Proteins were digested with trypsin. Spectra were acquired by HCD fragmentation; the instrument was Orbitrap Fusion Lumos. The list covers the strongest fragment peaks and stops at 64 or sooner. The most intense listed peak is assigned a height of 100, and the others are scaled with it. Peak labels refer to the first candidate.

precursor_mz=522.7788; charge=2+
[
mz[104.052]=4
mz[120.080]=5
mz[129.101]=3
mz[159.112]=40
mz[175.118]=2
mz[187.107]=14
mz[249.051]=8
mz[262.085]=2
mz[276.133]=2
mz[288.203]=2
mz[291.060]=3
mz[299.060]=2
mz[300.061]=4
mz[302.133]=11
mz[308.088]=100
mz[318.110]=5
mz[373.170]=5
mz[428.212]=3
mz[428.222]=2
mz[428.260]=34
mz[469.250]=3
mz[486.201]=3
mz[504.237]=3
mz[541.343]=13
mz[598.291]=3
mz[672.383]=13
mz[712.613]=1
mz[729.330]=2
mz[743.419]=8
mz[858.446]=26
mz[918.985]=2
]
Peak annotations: a2 = 159.11; y4 = 428.26; y8 = 858.45; b2 = 187.11; y6 = 672.38; y5 = 541.34; b3 = 302.13; y7 = 743.42; internal DAM = 318.11; b4 = 373.17; immonium M = 104.05; b5-H2O = 486.20; y1 = 175.12
Top hit: SVDAMIPVGR
Match confidence: almost certain, 99%
Other possibilities: nothing close
Modifications: none; Formula: C44H77N13O14S; Theoretical neutral mass: 1043.5434 Da; Precursor mass error: -0.3 ppm; Explained intensity: 54%; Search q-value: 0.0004